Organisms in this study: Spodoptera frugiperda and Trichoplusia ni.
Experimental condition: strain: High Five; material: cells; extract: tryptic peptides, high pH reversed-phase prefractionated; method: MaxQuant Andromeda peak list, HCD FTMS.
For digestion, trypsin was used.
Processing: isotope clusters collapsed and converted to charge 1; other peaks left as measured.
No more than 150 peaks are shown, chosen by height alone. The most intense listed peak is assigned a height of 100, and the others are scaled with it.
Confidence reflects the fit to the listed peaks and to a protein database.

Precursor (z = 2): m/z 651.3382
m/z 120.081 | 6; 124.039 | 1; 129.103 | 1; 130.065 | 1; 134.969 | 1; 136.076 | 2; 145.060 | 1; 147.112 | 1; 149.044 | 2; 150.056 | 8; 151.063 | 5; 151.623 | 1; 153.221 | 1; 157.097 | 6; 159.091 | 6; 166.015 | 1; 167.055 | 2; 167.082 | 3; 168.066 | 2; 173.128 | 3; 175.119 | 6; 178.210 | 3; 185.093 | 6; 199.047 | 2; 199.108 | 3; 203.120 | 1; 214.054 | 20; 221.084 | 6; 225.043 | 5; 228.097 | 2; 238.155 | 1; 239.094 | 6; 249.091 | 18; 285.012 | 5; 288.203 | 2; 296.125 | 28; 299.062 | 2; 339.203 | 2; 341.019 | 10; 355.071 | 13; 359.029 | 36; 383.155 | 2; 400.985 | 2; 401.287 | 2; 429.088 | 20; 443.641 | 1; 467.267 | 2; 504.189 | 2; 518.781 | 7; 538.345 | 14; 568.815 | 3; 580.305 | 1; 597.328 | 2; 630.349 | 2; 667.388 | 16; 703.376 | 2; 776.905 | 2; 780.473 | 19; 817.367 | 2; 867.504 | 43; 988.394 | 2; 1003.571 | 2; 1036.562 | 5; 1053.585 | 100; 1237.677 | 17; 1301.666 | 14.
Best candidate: TM(ox)WSLEHLLR (99%)
Theoretical neutral mass: 1300.6598 Da | Precursor mass error: +1.6 ppm | Intensity explained: 51% | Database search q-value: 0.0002 | Protein match: UDP-glucuronosyltransferase (LOC113499669, A0A7E5W5U4) | Location: 448-457 | Protein's organism: Trichoplusia ni
Peak annotations:
- 159.091: imm. W
- 175.119: y_1
- 185.093: b_2-CH4SO
- 249.091: b_2
- 288.203: y_2
- 401.287: y_3
- 504.189: b_4-H2O
- 518.781: y_8-NH3²⁺
- 538.345: y_4
- 667.388: y_5
- 780.473: y_6
- 867.504: y_7
- 1036.562: y_8-NH3
- 1053.585: y_8
- 1301.666: prec